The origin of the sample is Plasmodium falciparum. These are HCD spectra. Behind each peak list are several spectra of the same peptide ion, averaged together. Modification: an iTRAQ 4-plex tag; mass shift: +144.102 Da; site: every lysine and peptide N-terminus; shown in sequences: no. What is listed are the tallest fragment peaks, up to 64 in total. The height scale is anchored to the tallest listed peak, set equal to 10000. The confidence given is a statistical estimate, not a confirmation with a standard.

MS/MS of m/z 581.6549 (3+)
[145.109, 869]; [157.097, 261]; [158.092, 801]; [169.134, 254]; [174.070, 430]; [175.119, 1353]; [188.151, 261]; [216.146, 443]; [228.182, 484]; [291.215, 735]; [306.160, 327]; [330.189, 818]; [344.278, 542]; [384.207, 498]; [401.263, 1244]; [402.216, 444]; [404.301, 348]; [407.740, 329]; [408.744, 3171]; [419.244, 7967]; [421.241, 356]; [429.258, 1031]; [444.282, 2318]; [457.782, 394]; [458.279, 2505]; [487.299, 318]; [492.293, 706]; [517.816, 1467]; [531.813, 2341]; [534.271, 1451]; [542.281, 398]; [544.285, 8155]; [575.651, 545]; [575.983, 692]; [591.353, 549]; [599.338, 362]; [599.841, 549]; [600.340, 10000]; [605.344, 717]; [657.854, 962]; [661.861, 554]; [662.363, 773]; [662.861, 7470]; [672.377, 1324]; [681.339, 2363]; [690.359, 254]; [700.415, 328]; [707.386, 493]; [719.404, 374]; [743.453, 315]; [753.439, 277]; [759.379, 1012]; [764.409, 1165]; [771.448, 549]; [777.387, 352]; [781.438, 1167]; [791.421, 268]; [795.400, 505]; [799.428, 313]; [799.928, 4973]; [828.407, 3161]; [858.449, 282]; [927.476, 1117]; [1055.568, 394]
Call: ANVDKVFFDLMR
Estimated confidence: high
Calculated monoisotopic mass: 1741.9429 Da
Bonds covered: 11 of 11
Marked peaks:
600.34 → y8^2
544.29 → b4
419.24 → y3
662.86 → b9^2
408.74 → b5^2
828.41 → y6
458.28 → b6^2
681.34 → y5
531.81 → b7^2
534.27 → y4
175.12 → y1
401.26 → a3
764.41 → y11^2
927.48 → y7
429.26 → b3
657.85 → y9^2
145.11 → whole tag
330.19 → b2
158.09 → y1-17
605.34 → b8^2
575.98 → parent-17^3
575.65 → parent-18^3
707.39 → y10^2
402.22 → y3-17
216.15 → b1
719.40 → b10^2
306.16 → y2
487.30 → int VDK
188.15 → a1